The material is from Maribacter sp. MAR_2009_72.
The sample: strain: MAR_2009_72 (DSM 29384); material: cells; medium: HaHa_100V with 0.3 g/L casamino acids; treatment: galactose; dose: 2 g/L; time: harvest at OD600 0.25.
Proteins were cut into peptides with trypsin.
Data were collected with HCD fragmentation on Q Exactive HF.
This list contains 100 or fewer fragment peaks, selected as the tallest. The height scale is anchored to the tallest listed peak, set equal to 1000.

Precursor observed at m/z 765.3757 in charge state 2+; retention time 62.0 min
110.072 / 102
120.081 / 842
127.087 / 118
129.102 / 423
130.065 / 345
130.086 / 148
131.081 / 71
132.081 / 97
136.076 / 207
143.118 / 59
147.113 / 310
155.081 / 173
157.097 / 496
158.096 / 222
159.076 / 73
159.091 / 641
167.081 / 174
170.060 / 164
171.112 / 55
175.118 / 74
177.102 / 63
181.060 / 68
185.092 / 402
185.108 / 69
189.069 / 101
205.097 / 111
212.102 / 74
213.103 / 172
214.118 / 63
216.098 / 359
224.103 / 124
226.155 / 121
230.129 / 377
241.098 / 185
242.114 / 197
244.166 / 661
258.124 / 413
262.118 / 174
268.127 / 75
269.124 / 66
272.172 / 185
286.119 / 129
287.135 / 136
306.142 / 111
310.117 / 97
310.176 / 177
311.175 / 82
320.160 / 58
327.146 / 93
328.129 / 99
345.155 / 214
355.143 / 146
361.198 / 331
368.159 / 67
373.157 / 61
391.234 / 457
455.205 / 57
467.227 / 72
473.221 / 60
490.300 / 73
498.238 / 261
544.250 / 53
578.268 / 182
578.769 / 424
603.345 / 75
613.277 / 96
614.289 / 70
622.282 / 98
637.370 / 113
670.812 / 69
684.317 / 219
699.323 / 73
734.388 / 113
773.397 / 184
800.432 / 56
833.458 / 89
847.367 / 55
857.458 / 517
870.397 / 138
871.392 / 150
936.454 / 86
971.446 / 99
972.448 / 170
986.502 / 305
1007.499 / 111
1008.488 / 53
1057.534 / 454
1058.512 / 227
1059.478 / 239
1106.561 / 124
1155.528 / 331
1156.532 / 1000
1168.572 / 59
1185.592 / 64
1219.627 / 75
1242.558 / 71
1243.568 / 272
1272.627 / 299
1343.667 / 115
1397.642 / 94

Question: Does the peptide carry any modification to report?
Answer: No.

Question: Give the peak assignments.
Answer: [(147.113, "y1"), (244.166, "y2"), (391.234, "y3"), (490.300, "y4"), (637.370, "y5"), (800.432, "y6"), (857.458, "y7"), (986.502, "y8"), (1057.534, "y9"), (1185.592, "y10"), (1272.627, "y11"), (1343.667, "y12"), (258.124, "b2"), (345.155, "b3"), (544.250, "b5"), (129.102, "y1-H2O"), (130.086, "y1-NH3"), (226.155, "y2-H2O"), (1168.572, "y10-NH3"), (327.146, "b3-H2O"), (455.205, "b4-H2O"), (230.129, "a2"), (269.124, "internal ASQ-H2O"), (287.135, "internal ASQ"), (368.159, "internal GYF"), (467.227, "internal GYFV"), (120.081, "immonium F"), (136.076, "immonium Y"), (159.091, "immonium W")]

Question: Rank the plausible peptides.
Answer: WASQAEGYFVFPK - confident
Probable co-eluting peptide: MGPSPSTWWGMYK (2+), giving b2 189.069, b3 286.119, y2 310.176, y4 498.238, y5 684.317, y6 870.397, y7 971.446, y9 1155.528, y10 1242.558